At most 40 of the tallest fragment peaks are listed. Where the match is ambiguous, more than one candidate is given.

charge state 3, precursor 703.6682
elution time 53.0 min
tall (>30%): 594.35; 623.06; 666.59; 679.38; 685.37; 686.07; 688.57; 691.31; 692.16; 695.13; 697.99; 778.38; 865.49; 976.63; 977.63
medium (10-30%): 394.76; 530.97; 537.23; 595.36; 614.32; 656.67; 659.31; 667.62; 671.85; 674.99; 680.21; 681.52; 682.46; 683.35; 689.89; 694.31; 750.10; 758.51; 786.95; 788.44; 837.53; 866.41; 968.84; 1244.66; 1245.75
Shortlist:
#1 (+304.21)-GSGSGQSPSSGQH(+57.02)GTGFGR: 0.40
Observed mass: 2107.983 Da
Marked peaks:
ion	m/z
y7++	394.76
y10++	530.97
y5	537.23
y6	594.35
y6 13C	595.36
y12++	623.06
y13++	666.59
precursor-H2O+++	697.99
b13++	758.51
b6	778.38
b14++	786.95
y7	788.44
b15++ or a7	837.53
b7	865.49
b7 13C	866.41
y12	1244.66
y12 13C	1245.75

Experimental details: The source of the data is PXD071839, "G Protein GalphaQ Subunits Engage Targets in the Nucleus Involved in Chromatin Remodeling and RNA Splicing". Derived from Homo sapiens. Experimental condition: strain: HEK293A; material: cells; extract: streptavidin pulldown of biotinylated proteins; multiplexed conditions: Galphaq(Q209L)-TurboID, Galphaq(wild type)-TurboID, TurboID-CaaX control. Proteins were digested with trypsin. Acquisition: CID on Orbitrap Fusion. MS2 resolution: low (0.5 m/z tolerance).